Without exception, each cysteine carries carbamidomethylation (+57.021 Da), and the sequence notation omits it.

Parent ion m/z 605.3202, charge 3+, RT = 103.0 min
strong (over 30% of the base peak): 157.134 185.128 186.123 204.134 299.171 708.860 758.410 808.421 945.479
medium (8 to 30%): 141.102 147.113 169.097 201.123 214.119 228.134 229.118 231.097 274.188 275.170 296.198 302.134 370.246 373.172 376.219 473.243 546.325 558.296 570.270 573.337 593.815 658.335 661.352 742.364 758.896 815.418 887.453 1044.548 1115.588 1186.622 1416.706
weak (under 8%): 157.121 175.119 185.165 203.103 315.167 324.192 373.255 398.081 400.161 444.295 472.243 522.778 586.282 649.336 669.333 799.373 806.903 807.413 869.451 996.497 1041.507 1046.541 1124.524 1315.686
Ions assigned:
y_1	147.11
a_2	157.13
b_2	185.13
y_2-H2O	186.12
internal-VT	201.12
internal-TE-CO	203.10
y_2	204.13
internal-NV	214.12
internal-LN	228.13
internal-TE	231.10
y_3	275.17
b_3	299.17
internal-TEA	302.13
internal-NVT	315.17
internal-TEAA	373.17
y_4	376.22
internal-HFD	400.16
y_9^2+	473.24
y_10^2+	522.78
y_6	546.33
y_11^2+	558.30
y_12^2+	593.82
y_13-H2O^2+	649.34
y_13^2+	658.34
y_7	661.35
y_14^2+	708.86
y_16-NH3^2+	806.90
y_8	808.42
y_16^2+	815.42
y_9	945.48
y_10	1044.55
y_11	1115.59
y_12	1186.62
y_14	1416.71
Best candidate: ALNVTEAAVHFDGITAGK (near certain, 99%)
Calculated monoisotopic mass: 1812.9370 Da; Share of listed intensity explained: 76%; Bonds covered: 15 of 17; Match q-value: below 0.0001; Order not fixed by the main ion series: A1-L2, G13-I14

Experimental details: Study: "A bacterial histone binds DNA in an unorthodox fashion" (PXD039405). Experimental condition: organism: Bdellovibrio bacteriovorus; material: cells; extract: whole cell extract; method: Q Exactive, HCD, 120 min gradient. For digestion, trypsin was used. For these spectra the fragmentation method was HCD.